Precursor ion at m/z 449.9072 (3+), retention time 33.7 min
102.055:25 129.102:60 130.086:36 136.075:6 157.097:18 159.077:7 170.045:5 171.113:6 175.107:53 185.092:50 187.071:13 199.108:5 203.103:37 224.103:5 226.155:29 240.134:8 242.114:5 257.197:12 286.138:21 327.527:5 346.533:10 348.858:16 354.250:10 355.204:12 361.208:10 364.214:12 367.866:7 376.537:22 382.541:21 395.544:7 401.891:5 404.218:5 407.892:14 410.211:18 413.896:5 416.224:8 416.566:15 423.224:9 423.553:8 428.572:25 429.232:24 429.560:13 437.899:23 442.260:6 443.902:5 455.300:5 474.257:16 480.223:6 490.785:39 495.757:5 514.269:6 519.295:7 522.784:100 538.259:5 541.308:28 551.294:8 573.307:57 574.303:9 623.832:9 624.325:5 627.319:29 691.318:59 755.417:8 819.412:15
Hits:
  TTTPKKPNSAM[Oxidation]R | 99%
Mods: oxidation on M11; Theoretical neutral mass: 1346.6976 Da; Share of listed intensity explained: 57%; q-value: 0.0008; Neutral mass: 1346.700 Da; Stretches of unproven order: P7-N8, S9-R12
Ions assigned: 175.11 -> a2 | 185.09 -> b2-H2O | 203.10 -> b2 | 286.14 -> b3-H2O | 348.86 -> y9+++ | 354.25 -> int PKK | 382.54 -> y10+++ | 410.21 -> y7++ | 416.22 -> y11+++ | 428.57 -> parent-CH4SO+++ | 442.26 -> y8-CH4SO++ | 443.90 -> parent-H2O+++ | 455.30 -> int TPKK | 474.26 -> y8++ | 480.22 -> y4 | 490.79 -> y9-CH4SO++ | 514.27 -> y9-NH3++ | 522.78 -> y9++ | 541.31 -> y10-CH4SO++ | 573.31 -> y10++ | 623.83 -> y11++ | 627.32 -> y6-CH4SO | 691.32 -> y6 | 755.42 -> y7-CH4SO | 819.41 -> y7

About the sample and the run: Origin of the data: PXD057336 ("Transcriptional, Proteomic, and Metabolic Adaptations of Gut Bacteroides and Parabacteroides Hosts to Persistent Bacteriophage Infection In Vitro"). Protease used: trypsin. The peptide ions were fragmented by HCD; the mass spectrometer was Orbitrap Exploris 480.